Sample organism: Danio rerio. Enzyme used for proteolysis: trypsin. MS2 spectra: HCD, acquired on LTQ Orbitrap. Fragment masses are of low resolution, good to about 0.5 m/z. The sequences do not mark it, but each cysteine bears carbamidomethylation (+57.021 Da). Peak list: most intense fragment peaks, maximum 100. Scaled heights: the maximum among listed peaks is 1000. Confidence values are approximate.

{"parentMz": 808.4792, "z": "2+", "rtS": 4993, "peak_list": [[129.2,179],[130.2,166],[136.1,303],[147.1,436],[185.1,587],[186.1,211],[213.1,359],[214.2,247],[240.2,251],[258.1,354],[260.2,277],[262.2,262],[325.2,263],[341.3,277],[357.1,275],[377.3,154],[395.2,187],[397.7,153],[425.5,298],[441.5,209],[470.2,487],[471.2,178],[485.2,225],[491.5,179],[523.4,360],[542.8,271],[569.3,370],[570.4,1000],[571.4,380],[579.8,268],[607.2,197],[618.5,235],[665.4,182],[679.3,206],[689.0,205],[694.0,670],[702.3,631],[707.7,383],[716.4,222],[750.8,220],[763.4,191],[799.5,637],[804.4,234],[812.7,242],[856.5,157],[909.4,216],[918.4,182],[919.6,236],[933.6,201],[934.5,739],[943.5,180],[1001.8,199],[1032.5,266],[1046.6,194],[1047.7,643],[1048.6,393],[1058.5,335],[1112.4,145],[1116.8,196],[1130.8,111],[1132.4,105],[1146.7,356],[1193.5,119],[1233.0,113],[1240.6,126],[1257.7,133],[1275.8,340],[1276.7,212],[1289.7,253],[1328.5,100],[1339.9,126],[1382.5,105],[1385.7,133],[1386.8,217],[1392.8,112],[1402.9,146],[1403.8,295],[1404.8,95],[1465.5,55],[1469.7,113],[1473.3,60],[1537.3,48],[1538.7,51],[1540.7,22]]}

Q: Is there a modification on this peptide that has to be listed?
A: The answer is no.

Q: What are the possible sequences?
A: LVQEVLNLHPNLVK
Confidence: near certain, 99%

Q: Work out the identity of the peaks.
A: 129.2 y1-H2O, 147.1 y1, 185.1 a2, 213.1 b2, 341.3 b3 or y3-H2O, 470.2 b4, 471.2 b4 iso1, 569.3 b5, 570.4 y5, 571.4 y5 iso1, 665.4 b6-NH3, 702.3 y12^2, 707.7 y6, 799.5 p-H2O^2, 909.4 b8, 934.5 y8, 1046.6 b9, 1047.7 y9, 1048.6 y9 iso1, 1146.7 y10, 1257.7 b11, 1275.8 y11, 1276.7 y11 iso1, 1386.8 y12-NH3, 1403.8 y12, 1404.8 y12 iso1, 1469.7 b13

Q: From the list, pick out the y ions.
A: y1, y5, y6, y8, y9, y10, y11 and y12.

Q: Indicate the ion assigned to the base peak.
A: You are looking at y5 at m/z 570.4, which corresponds to the last 5 residues (PNLVK), charge 1+.

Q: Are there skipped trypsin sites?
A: The peptide contains none.